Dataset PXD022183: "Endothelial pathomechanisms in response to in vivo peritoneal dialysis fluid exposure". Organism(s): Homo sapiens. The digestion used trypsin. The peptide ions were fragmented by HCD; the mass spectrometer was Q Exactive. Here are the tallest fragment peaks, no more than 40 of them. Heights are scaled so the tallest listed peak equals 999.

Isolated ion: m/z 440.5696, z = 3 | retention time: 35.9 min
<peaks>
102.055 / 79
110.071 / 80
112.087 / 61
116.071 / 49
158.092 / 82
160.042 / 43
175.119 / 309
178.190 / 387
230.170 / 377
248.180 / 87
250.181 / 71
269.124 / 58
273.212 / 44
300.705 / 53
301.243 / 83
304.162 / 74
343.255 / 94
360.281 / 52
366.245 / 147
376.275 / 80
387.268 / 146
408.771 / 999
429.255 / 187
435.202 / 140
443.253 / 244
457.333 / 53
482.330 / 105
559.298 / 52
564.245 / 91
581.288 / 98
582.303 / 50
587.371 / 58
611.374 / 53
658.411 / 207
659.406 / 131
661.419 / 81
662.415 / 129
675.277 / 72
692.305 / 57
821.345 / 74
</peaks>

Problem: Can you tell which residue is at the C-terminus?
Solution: R = arginine.

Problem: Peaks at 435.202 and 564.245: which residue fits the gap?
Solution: Spacing 129.043 -> glutamate (E), residue mass 129.043.

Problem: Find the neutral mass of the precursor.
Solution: 1318.687 Da; that is (m/z − 1.00728) times 3.

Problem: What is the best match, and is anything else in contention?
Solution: (tmt)-LREQEMER (99%)

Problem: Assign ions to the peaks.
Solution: [(102.055, "imm E"), (112.087, "imm R-NH3"), (158.092, "y(1)-NH3"), (175.119, "y(1)"), (230.170, "tag ion"), (250.181, "b(2)(2+)"), (304.162, "y(2)"), (343.255, "b(1)"), (435.202, "y(3)"), (443.253, "b(5)(2+)"), (482.330, "b(2)-NH3"), (564.245, "y(4)"), (611.374, "b(3)-NH3"), (675.277, "y(5)-NH3"), (692.305, "y(5)"), (821.345, "y(6)")]

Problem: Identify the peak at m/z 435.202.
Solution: m/z 435.202, ion y(3), the last 3 residues (MER), charge 1+.

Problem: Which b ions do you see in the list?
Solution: b1, b2 and b5.

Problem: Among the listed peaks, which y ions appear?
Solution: y1, y2, y3, y4, y5 and y6.